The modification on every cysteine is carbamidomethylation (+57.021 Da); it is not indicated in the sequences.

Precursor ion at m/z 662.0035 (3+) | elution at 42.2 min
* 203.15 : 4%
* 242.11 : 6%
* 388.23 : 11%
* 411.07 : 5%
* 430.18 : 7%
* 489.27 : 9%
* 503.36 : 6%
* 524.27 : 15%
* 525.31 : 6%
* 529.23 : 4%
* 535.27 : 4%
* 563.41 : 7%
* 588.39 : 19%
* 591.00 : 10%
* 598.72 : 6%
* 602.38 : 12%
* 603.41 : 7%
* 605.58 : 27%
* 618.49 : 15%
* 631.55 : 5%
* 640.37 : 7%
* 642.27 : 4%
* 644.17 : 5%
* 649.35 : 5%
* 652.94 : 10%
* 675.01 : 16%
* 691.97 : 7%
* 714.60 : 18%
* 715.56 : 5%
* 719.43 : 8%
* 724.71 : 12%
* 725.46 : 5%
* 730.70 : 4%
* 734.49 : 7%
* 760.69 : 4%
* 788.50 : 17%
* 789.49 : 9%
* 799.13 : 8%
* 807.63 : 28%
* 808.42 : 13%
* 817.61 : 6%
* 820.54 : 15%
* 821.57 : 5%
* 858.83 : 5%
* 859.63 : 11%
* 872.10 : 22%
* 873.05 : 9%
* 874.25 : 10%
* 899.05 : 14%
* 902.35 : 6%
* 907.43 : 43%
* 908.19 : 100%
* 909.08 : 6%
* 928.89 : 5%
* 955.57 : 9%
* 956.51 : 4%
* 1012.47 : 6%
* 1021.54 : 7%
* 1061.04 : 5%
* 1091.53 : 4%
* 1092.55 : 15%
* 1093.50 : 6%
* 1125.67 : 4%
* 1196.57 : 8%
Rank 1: AVAEWTSHNEAWVDKLK
Confidence in the match: firm
Chemical formula: C90H134N24O27
Calculated monoisotopic mass: 1982.9850 Da
Cleavages seen: 9 of 16
Protein match: Glycine/betaine ABC transporter substrate-binding protein (L860_02940, A0A9X5LWR2)
Protein's organism: Cutibacterium granulosum
Neutral mass: 1982.989 Da
Annotation:
907.43: y(15)^2
807.63: y(13)^2
605.58: y(15)^3
872.10: y(14)^2
714.60: y(12)^2
788.50: y(6)
602.38: y(5)
859.63: y(7)
388.23: y(3)
789.49: y(6) 13C
1196.57: b(11)
640.37: b(6)-18
691.97: b(12)^2
563.41: b(10)^2
503.36: y(4)
598.72: b(11)^2
1125.67: b(10)

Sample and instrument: The sample is from Cutibacterium granulosum DSM 20700. Digestion of the proteins employed trypsin. Measured on Orbitrap Fusion Lumos (CID). Fragment tolerance: 0.5 m/z.